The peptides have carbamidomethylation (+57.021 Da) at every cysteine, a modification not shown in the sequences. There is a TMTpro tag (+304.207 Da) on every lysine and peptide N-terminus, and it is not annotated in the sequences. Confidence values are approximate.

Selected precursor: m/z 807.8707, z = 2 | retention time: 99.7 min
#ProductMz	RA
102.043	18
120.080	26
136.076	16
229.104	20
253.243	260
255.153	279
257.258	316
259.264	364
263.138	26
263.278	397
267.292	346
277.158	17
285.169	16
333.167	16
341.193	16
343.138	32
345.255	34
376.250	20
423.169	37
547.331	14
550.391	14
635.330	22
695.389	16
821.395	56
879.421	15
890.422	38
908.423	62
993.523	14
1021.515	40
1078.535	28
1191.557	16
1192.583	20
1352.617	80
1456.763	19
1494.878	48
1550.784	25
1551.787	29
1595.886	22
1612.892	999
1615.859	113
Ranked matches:
1. AGSDGESIGNCPF, good
Modified residues: only the fixed ones | Elemental formula: C61[13C]7H104N16[15N]2O25S | Monoisotopic mass: 1613.7316 Da | Intensity explained: 12% | From protein: Chloride intracellular channel protein (Clic4, A0A8C2M8T3) | Residues: 25-37 | Peptide ends: one end was not made by the enzyme
Peak assignments: 120.080 -> immonium F, 263.138 -> y2, 376.250 -> b1, 423.169 -> y3, 635.330 -> b4, 821.395 -> b6, 890.422 -> b7-18, 908.423 -> b7, 1021.515 -> b8, 1078.535 -> b9, 1192.583 -> b10, 1352.617 -> b11

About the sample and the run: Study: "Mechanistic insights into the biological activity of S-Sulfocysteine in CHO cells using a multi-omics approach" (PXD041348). In terms of species, the sample is from Cricetulus griseus. Sample details: run type: fraction series; strain: CHO-K1 GS; material: cells; extract: tryptic peptides, high pH reversed-phase fraction; fraction: fraction 1. Digest: trypsin. Spectra were acquired on timsTOF Pro.